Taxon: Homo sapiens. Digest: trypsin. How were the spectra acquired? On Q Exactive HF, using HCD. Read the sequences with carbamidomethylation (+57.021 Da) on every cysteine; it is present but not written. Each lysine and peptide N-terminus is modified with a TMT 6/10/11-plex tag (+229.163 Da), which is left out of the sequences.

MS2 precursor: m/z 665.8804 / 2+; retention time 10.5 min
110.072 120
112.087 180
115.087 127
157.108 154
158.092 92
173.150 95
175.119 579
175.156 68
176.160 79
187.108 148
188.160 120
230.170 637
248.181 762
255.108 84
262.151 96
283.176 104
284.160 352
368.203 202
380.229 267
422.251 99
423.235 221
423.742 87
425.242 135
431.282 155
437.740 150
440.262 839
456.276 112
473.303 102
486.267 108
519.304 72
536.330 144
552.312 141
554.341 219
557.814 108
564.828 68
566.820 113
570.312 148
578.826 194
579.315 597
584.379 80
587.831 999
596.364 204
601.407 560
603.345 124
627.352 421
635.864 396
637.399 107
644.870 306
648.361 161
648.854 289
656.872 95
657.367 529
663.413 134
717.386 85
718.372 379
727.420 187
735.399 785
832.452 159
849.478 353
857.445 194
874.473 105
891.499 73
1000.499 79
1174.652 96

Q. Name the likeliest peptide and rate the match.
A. SRFDRPPAR
Certainty: 95%

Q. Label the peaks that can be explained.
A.
imm. R-NH3: 112.09
y1-H2O: 157.11
y1-NH3: 158.09
y1: 175.12
tag ion: 230.17
b4++: 368.20
y4-H2O: 422.25
y4-NH3: 423.24
b5-NH3++: 437.74
y4: 440.26
b2-NH3: 456.28
b2: 473.30
b6-NH3++: 486.27
b8-NH3++: 570.31
b8++: 578.83
y5: 596.36
b3-NH3: 603.35
p-H2O++: 656.87
p-NH3++: 657.37
b4-H2O: 717.39
b4-NH3: 718.37
b4: 735.40
b5-NH3: 874.47
b5: 891.50

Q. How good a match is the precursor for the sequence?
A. The computed m/z is 665.8807; the error is therefore -0.5 ppm.

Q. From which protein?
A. Serine/arginine-rich splicing factor 7 (SRSF7, Q16629), residues 89 to 97.